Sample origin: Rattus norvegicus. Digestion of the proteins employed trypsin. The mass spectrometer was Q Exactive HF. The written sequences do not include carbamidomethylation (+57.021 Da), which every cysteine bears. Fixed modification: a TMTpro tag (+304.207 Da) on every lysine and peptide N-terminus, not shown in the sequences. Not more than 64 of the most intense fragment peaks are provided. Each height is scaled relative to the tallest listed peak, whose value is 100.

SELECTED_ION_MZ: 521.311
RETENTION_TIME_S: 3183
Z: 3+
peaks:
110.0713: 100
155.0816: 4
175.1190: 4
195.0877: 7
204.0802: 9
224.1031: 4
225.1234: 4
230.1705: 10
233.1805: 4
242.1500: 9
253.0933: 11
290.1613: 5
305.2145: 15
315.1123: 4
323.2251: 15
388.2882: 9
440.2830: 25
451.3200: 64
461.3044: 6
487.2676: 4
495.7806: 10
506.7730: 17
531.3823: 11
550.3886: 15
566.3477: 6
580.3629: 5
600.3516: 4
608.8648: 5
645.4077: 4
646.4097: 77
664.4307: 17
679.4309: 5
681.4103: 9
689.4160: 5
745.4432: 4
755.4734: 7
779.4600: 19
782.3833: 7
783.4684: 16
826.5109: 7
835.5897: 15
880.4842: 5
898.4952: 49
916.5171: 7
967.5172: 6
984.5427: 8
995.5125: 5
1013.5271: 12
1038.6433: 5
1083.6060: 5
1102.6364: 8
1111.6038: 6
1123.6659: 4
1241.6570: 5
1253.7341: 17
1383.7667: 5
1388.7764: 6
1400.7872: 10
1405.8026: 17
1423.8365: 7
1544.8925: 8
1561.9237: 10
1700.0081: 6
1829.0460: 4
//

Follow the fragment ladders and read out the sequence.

Converting the precursor at m/z 521.311 (3+) to neutral mass gives 1560.911 Da.

Start at 19.018 (water plus a proton) and follow the y series from the C-terminus:
y1 451.3200: +432.3022 = K(+304.21)
y2 550.3886: +99.0686 = V
y3 664.4307: +114.0421 = N
y4 779.4600: +115.0293 = D
y5 916.5171: +137.0571 = H
Subtract the last y ion from the whole peptide (MH+): 645.40 = unidentified residues

In the b series, reading runs from the N-terminus and begins at a proton (1.007):
b2 531.3823: +530.3750 = perhaps L/I + L/I, after taking off the terminal +304.21
b3 646.4097: +115.0274 = D
b4 783.4684: +137.0587 = H
b5 898.4952: +115.0268 = D
b7 1111.6038: +213.1086 = a gap that could be G + R, or N + V
Remaining mass between the last b ion and MH+ - H2O: 432.30 = K(+304.21)

Partial sequence: [530.3750]DHDNVK.

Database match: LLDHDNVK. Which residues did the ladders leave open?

The gap of 530.3750 is [TMTpro]-LL, calculated 530.375.
Peptide mass: 1560.912 Da (calculated).

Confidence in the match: firm
Identified fragments:
| m/z | ion |
|---|---|
| 110.0713 | Imm-H |
| 253.0933 | int. DH |
| 305.2145 | whole tag |
| 451.3200 | y1 |
| 506.7730 | b6++ |
| 531.3823 | b2 |
| 550.3886 | y2 |
| 646.4097 | b3 |
| 664.4307 | y3 |
| 755.4734 | a4 |
| 779.4600 | y4 |
| 783.4684 | b4 |
| 880.4842 | b5-H2O |
| 898.4952 | b5 |
| 916.5171 | y5 |
| 995.5125 | b6-NH3 |
| 1013.5271 | y6-H2O |
| 1083.6060 | a7 |
| 1111.6038 | b7 |
| 1561.9237 | p |